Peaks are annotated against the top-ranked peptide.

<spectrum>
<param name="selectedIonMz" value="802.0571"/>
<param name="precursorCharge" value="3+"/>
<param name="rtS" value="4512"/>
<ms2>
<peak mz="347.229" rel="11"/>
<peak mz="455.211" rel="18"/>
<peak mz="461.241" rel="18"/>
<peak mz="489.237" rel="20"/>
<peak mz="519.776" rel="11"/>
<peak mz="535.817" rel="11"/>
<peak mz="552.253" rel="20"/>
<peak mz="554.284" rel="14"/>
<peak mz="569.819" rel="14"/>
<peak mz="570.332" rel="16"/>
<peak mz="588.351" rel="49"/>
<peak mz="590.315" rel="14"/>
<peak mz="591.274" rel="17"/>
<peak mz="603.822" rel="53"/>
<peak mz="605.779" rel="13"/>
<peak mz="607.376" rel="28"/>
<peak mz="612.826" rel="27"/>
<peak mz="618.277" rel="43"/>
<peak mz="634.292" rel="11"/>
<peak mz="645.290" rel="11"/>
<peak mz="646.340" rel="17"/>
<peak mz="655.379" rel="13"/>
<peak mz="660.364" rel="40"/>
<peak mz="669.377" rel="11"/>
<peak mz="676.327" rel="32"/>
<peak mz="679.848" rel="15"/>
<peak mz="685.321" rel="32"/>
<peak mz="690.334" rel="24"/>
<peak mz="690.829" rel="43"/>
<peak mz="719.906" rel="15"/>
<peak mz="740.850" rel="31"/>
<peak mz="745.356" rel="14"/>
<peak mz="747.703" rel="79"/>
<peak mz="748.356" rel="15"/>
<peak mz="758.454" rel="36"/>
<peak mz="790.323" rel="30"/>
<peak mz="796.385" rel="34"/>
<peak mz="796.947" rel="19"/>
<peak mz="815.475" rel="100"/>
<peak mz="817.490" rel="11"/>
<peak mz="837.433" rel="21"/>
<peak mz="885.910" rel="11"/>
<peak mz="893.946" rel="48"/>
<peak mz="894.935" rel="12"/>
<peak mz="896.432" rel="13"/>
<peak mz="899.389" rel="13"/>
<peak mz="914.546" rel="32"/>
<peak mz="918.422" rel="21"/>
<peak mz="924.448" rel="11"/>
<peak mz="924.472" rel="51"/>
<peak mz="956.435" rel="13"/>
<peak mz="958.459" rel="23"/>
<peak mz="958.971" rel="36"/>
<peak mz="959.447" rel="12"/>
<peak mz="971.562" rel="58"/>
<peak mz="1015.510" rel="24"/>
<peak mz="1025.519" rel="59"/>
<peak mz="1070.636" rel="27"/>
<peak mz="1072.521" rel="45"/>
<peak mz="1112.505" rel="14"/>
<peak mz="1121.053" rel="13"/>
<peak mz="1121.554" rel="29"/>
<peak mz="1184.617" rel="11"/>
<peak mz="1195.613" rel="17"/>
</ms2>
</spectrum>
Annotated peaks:
347.229 y3 +SLK
607.376 y5 +LF
837.433 y7 +DD
924.472 y8 +S
1025.519 y9 +T
1195.613 y11 +GI
679.848 y12^2+ +Y
893.946 y16^2+
958.459 y17^2+ +E
1072.521 y19^2+ +DI
1121.053 y20^2+ +P
747.703 y20^3+
489.237 b4
618.277 b5 +E
790.323 b7 +GD
918.422 b8 +K
690.334 b12^2+
740.850 b13^2+ +T
899.389 b16^2+ +SDD
1121.554 y10-NH3
461.241 a4
796.385 prec-NH3^3+
455.211 internal-PDIE
What it could be:
- YPDIEGDKQYGITSDDLFSLK [99%]
Calculated mass: 2403.1482 Da; Precursor error: +0.5 ppm; Bond coverage: 13 of 20; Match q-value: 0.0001; Precursor neutral mass: 2403.149 Da; Residues whose order the peaks leave open: D3-I4, G6-D7, G11-I12, L17-F18, S19-K21

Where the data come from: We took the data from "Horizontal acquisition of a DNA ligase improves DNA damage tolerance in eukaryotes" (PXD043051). Source organism: Adineta vaga. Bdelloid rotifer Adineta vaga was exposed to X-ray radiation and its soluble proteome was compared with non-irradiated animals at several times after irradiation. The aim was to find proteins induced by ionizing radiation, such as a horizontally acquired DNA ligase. Experimental condition: material: whole animal soluble protein extract. Proteins were subjected to digestion with trypsin. Instrument | timsTOF Pro.